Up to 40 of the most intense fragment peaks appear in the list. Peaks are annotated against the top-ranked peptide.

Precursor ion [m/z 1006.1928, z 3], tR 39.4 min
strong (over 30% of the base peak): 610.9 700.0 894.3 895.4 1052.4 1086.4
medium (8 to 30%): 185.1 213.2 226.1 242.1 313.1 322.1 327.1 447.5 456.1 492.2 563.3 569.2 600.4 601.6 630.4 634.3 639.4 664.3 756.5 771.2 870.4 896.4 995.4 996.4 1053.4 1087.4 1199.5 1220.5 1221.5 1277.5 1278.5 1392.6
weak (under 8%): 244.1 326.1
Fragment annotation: a2 185.1, b2 213.2, y2 322.1, b3 326.1, y4 492.2, y5 563.3, b5 569.2, b11(2+) 600.4, y12(2+) 610.9, y6 634.3, y13(2+) 639.4, b12(2+) 664.3, b13(2+) 700.0, b14(2+) 756.5, b7 771.2, b8 870.4, y8 894.3, y8+i 895.4, y9 995.4, y10 1052.4, y10+i 1053.4, b10 1086.4, b10+i 1087.4, b11 1199.5, y12 1220.5, y12+i 1221.5, y13 1277.5, y13+i 1278.5, y14 1392.6
ID: VLINESDVTDIQALIDGPAGTPYAAGIFR (0.99)
Modifications: none
Molecular formula: C135H214N34O44
Calculated mass: 3015.5553 Da
Share of listed intensity explained: 84%
Backbone bonds with an ion: 20 of 28
Precursor neutral mass: 3015.557 Da
Residues the ladder does not order: V1-L2, N4-E5, S6-D7, T9-D10, P18-A19, P22-Y23, G26-I27, F28-R29

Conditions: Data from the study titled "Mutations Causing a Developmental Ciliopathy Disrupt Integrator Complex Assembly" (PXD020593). Organisms in this study: Drosophila melanogaster and Homo sapiens. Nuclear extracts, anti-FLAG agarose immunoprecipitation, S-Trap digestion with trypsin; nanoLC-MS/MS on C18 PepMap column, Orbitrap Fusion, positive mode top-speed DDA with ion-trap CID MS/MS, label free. Sample details: strain: S2. The protein sample was treated with trypsin for digestion. Acquisition was done on Orbitrap Fusion. Expect fragment mass errors of up to 0.5 m/z.